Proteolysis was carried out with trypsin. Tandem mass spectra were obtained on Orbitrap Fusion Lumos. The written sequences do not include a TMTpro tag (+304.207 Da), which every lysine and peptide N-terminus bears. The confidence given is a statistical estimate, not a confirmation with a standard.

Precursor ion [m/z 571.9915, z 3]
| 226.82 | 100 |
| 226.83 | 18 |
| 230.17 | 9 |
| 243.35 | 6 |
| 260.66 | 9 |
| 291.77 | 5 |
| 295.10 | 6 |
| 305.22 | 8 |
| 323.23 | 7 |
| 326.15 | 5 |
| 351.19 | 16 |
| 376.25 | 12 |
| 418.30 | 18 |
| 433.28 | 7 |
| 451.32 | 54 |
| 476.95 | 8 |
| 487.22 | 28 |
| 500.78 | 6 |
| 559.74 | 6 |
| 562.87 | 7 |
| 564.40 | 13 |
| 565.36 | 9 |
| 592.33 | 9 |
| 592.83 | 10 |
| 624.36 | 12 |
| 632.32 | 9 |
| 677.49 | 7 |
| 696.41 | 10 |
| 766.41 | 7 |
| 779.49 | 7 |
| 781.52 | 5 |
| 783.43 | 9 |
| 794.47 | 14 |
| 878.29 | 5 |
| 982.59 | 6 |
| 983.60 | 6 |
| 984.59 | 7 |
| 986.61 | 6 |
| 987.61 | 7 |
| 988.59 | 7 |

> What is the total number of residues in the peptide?
Peptide length = 11 residues.

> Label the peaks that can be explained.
{"305.22": "tag ion", "376.25": "b1", "451.32": "y1", "500.78": "b7-H2O^2", "565.36": "y3", "624.36": "b3", "632.32": "b10^2", "696.41": "y4", "766.41": "y5-NH3", "783.43": "y5", "794.47": "b5"}

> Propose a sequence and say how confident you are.
ATFIGHSMGGK (confidence 0.99)

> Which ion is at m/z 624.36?
m/z 624.36 represents b3, namely the first 3 residues (ATF), charge 1+.

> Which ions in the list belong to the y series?
y1, y3, y4 and y5.